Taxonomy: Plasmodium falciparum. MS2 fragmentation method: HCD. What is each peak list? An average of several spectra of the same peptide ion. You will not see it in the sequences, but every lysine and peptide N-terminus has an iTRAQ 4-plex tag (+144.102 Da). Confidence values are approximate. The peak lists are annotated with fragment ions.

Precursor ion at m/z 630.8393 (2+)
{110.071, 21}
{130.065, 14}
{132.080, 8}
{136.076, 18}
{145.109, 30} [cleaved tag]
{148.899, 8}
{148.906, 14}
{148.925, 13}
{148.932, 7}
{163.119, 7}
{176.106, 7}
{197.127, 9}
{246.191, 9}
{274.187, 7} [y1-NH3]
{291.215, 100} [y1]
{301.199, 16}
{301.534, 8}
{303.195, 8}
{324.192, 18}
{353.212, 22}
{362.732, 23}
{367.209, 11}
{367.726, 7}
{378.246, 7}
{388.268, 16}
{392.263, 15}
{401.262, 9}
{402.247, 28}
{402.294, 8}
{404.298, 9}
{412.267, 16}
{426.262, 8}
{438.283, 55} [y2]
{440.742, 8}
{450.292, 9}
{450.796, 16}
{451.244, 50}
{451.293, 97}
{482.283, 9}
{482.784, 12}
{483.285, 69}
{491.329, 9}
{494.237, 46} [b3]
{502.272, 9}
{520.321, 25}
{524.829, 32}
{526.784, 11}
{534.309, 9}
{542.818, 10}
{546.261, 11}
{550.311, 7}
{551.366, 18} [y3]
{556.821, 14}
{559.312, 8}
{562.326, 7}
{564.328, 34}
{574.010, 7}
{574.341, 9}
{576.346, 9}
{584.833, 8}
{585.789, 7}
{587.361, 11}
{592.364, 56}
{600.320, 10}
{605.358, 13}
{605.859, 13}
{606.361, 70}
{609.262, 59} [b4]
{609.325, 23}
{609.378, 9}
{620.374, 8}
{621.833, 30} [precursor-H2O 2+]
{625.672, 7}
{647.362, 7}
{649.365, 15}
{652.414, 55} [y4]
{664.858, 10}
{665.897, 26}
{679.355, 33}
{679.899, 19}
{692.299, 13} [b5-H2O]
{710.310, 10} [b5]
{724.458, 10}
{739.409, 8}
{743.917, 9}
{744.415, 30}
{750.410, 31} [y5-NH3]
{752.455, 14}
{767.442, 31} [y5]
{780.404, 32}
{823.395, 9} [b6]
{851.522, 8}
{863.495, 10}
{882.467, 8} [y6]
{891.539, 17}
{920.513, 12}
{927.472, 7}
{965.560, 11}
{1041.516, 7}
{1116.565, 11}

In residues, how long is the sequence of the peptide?
Its length is 8 residues.

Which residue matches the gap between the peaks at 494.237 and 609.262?
Subtraction gives 115.025, which matches the residue mass of aspartate (D) (115.027).

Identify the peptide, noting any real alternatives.
SFDDTLFK
Confidence in the match: 0.99

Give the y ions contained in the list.
y1, y2, y3, y4, y5 and y6.

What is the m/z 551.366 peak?
The peak at m/z 551.366 is y3: the last 3 residues (LFK), charge 1+.

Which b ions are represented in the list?
b3, b4, b5 and b6.